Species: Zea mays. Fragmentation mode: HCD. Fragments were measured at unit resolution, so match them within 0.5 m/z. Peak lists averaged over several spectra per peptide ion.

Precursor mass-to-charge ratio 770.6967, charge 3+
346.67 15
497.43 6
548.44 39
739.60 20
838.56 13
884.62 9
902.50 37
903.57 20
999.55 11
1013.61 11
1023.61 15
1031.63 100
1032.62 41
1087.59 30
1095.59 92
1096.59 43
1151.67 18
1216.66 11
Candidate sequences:
1. FSVHGM(+15.99)QVGQQPSQSIM(+15.99)NFR [weak]
Marked peaks: 548.44 -> y9^2 | 884.62 -> b8-H2O | 902.50 -> b8 | 903.57 -> b8 M+1 | 1087.59 -> b10 | 1095.59 -> y9 | 1096.59 -> y9 M+1